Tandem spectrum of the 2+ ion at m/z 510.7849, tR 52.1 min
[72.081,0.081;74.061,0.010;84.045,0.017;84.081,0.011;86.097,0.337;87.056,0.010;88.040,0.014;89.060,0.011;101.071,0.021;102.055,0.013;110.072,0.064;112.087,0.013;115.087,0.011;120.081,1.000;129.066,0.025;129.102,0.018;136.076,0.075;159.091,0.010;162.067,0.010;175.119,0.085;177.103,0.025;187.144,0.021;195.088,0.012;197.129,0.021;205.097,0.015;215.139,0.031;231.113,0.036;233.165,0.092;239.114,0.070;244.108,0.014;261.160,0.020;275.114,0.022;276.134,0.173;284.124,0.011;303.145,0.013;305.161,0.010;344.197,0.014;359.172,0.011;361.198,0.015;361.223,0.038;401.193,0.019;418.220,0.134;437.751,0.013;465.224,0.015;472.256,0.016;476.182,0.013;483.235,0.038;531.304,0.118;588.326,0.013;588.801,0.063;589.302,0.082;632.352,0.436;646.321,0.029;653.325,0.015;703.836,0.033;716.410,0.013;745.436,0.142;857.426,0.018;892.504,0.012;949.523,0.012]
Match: AGFITLGWR
Estimated confidence: almost certain, 99%
Could also be: -
Modified residues: none | Calculated monoisotopic mass: 1019.5553 Da | Precursor mass error: -0.0 ppm | Explained intensity: 76% | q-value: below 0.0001 | Order not fixed by the main ion series: none
Fragment matches: T immonium (74.061) | L/I immonium (86.097) | a2 (101.071) | R-NH3 immonium (112.087) | F immonium (120.081) | b2 (129.066) | W immonium (159.091) | y1 (175.119) | internal GF-CO (177.103) | internal IT-CO (187.144) | internal IT-H2O (197.129) | internal GF (205.097) | internal IT (215.139) | internal FI-CO (233.165) | internal GW (244.108) | internal FI (261.160) | b3 (276.134) | y2 (361.198) | y3-NH3 (401.193) | y3 (418.220) | y7-H2O(2+) (437.751) | b5-H2O (472.256) | y4 (531.304) | y5 (632.352) | y6 (745.436) | y7 (892.504) | y8 (949.523)

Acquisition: In terms of species, the sample is from Cupriavidus necator H16. Conditions of this sample: strain: H16 (DSM 428); genome: GCA_000009285.2; material: whole cells; setting: chemostat steady state; medium: minimal medium, ammonium limitation (fructose carbon source); dilution rate: 0.25 per hour. Proteins were subjected to digestion with trypsin. Spectra were recorded on Q Exactive HF using HCD fragmentation.